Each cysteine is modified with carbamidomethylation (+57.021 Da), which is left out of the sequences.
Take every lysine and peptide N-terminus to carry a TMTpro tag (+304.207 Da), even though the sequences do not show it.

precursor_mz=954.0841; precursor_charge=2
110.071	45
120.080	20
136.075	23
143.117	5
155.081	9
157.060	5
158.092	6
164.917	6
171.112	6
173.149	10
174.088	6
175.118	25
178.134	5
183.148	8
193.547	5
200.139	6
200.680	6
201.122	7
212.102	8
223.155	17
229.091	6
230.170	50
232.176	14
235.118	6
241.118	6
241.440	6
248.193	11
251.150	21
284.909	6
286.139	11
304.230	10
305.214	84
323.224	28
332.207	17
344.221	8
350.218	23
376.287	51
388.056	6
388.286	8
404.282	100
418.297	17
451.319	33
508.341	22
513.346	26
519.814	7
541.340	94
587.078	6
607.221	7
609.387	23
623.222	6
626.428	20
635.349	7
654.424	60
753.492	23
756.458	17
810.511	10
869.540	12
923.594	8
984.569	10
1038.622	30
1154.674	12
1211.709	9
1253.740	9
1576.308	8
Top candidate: VHLVGIDIFTGK
Posterior probability: 0.99
Could also be: none close
Modified residues: only the fixed ones
Precursor mass error: -0.0 ppm
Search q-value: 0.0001
Measured neutral mass: 1906.154 Da
Order not shown by the fragments: none
Labelled peaks: 110.071 imm. H | 120.080 imm. F | 143.117 int GI-CO | 171.112 int GI | 223.155 int HL-CO | 251.150 int HL | 286.139 int GID | 305.214 whole tag | 350.218 int HLV | 376.287 a1 | 404.282 b1 | 451.319 y1 | 508.341 y2 | 513.346 a2 | 519.814 b7²⁺ | 541.340 b2 | 609.387 y3 | 626.428 a3 | 654.424 b3 | 753.492 b4 | 756.458 y4 | 810.511 b5 | 869.540 y5 | 923.594 b6 | 984.569 y6 | 1038.622 b7 | 1154.674 y8 | 1253.740 y9

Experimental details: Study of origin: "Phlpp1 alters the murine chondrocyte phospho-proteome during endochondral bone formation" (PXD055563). Derived from Mus musculus. Conditions of this sample: material: chondrocytes; extract: total protein (unenriched); fraction: 10. Protein digestion was performed with trypsin. For these measurements the instrument was Orbitrap Fusion Lumos.